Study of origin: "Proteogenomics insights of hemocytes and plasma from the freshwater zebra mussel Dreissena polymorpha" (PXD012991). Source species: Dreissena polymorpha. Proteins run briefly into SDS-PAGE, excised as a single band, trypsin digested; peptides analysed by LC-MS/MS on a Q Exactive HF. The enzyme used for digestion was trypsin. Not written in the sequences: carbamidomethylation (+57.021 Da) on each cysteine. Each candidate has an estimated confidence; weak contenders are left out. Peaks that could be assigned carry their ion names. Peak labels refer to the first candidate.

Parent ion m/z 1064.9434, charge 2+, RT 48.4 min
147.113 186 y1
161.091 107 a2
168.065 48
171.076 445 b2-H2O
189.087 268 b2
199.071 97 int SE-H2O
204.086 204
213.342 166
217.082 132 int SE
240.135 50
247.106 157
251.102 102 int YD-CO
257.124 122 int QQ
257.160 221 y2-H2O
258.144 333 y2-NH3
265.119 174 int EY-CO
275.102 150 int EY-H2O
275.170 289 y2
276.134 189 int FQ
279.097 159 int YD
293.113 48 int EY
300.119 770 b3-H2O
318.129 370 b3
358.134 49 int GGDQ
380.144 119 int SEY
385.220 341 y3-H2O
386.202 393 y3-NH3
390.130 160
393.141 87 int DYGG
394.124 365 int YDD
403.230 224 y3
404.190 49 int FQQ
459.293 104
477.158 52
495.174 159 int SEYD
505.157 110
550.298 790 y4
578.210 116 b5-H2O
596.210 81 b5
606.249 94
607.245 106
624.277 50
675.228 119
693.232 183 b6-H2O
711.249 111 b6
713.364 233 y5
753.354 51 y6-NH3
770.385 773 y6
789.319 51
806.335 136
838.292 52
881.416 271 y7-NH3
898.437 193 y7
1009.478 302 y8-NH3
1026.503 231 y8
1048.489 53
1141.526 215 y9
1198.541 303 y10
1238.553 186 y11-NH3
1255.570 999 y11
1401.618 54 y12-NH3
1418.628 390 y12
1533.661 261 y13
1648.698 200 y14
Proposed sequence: TSEYDDYGGDQQGYFQQK - 99%
PTMs: none | Matched intensity: 87% | Bonds covered: 16 of 17 | Protein: RRM domain-containing protein (DPMN_095701, A0A9D4L8E1) | Position in protein: 47-64 | Precursor neutral mass: 2127.872 Da